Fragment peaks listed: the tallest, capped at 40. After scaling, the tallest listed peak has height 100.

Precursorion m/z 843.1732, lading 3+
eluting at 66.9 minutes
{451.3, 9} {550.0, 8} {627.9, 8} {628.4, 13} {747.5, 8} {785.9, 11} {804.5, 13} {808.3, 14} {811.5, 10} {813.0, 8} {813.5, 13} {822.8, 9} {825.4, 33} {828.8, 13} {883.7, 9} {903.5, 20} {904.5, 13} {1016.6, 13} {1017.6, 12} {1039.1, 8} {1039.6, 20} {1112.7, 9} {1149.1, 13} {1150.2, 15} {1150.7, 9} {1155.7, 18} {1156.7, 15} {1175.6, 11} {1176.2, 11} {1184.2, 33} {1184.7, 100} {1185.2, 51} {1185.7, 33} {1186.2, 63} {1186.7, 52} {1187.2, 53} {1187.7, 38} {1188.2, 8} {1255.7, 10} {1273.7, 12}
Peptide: (tmtpro)-GLSGQGVIQEVGSQK(tmtpro)K(tmtpro), 90%
Modifications: a TMTpro tag on the N-terminus, a TMTpro tag on K15 and a TMTpro tag on K16; Molecular formula: C92[13C]21H194N24[15N]6O33; Mass error: +1.0 ppm; Intensity explained: 21%; Backbone bonds with an ion: 8 of 15; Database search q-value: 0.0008; From protein: Nucleoside ABC transporter, periplasmic nucleoside-binding protein (KY5_5017, A0A291QF21); Position in protein: 248-263; Precursor neutral mass: 2526.498 Da; Cleavage: one end was not made by the enzyme
Matched peaks: 903.5 is b7, 1155.7 is y5, 1156.7 is y5 isotope, 904.5 is b7 isotope, 1016.6 is b8, 804.5 is b6, 1273.7 is b10, 1255.7 is b10-H2O, 883.7 is y2, 451.3 is y1, 627.9 is y6++, 550.0 is y4++, 1039.1 is b15++, 747.5 is b5 or y8-H2O++, 813.0 is y9++

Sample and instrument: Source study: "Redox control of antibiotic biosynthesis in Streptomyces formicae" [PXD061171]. Taxonomy: Streptomyces formicae. Sample details: material: whole-cell biomass; medium: SFM agar; time: 5 days growth. Peptides were produced with trypsin as the protease. The instrument in this experiment was Orbitrap Eclipse; ions were fragmented by CID. Fragment tolerance: 0.5 m/z.